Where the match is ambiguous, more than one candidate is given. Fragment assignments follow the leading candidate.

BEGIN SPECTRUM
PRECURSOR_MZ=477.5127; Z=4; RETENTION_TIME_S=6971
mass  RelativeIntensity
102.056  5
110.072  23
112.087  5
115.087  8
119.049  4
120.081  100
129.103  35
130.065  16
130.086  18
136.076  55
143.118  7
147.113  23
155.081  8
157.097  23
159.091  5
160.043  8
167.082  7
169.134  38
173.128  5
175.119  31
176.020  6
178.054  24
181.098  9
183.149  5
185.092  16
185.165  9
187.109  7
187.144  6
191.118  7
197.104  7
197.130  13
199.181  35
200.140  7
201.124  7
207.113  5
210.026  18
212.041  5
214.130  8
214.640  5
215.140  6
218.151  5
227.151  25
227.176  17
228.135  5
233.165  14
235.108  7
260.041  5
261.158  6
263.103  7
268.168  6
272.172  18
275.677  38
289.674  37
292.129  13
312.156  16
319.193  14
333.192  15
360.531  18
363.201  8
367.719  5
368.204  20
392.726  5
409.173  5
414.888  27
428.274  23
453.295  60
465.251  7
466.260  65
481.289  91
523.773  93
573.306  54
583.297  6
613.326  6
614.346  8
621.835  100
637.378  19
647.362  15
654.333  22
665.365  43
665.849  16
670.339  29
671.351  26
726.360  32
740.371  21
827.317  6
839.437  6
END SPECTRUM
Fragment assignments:
175.119	y1
272.172	y2
428.274	y3
214.640	y3 2+
671.351	y6
392.726	y7 2+
466.260	y8 2+
523.773	y9 2+
573.306	y10 2+
621.835	y11 2+
414.888	y11 3+
214.130	b2
368.204	b4
481.289	b5
289.674	b6 2+
665.365	b7
333.192	b7 2+
740.371	b15 2+
583.297	y5-NH3
654.333	y6-NH3
613.326	y11-NH3 2+
197.104	b2-NH3
647.362	b7-H2O
453.295	a5
637.378	a7
155.081	internal PG
157.097	internal PS-CO
167.082	internal PS-H2O
169.134	internal PV-CO
185.092	internal PS
197.130	internal PV
233.165	internal FL-CO
235.108	internal DF-CO
261.158	internal FL
263.103	internal DF
268.168	internal PGL
312.156	internal PVD
112.087	imm. R-NH3
120.081	imm. F
Best candidate: GRPGLPSPVDFLAGDRPR
Confidence: 99%
Lower-ranked matches: none found
Calculated mass: 1906.0173 Da; Precursor error: +2.3 ppm; Intensity explained: 63%; Cleavages seen: 13 of 17; Protein: Receptor for retinol uptake STRA6 (STRA6, Q9BX79)

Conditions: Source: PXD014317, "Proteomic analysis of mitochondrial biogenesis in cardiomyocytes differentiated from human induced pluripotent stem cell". The study's record names Homo sapiens and Mus musculus. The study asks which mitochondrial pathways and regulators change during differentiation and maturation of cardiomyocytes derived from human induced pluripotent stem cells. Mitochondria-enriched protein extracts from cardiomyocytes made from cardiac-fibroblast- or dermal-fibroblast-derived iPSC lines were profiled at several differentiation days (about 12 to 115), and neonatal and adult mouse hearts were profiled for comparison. The sample: material: iPSC-derived cardiomyocytes; time: day 39 of differentiation; extract: mitochondria-enriched protein extract. The digest was prepared with trypsin. The spectra were recorded on Q Exactive.